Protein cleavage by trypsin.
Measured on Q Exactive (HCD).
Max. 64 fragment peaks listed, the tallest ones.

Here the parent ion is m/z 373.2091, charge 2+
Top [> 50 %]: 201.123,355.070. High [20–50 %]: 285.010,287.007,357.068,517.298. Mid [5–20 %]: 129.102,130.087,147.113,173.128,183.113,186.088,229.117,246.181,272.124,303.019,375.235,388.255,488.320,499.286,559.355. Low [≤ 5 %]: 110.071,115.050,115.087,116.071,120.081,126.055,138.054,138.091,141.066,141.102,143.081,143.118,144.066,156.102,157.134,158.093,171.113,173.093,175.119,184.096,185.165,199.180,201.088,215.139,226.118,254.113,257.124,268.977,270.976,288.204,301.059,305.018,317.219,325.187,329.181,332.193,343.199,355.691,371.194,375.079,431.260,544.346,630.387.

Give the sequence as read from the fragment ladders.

The precursor's neutral mass is 744.404 Da, given m/z 373.2091 and charge 2+.

For the y series, read from the C-terminus and start from water plus a proton (19.018):
y1 147.113: +128.095 = K
y2 246.181: +99.068 = V
y3 317.219: +71.038 = A
y4 388.255: +71.036 = A
y5 517.298: +129.043 = E
y6 630.387: +113.089 = L/I
From the last y ion to the intact peptide (MH+): 115.02 = D

The peptide that matches is DLEAAVK, with a calculated mass of 744.402 Da. The mass differences alone cannot distinguish L from I.

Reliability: 0.98
Fragment assignments: 129.102 (y1-H2O); 130.087 (y1-NH3); 147.113 (y1); 201.123 (a2); 229.117 (b2); 246.181 (y2); 254.113 (internal EAA-H2O); 272.124 (internal EAA); 317.219 (y3); 371.194 (internal EAAV); 388.255 (y4); 499.286 (y5-H2O); 517.298 (y5); 630.387 (y6)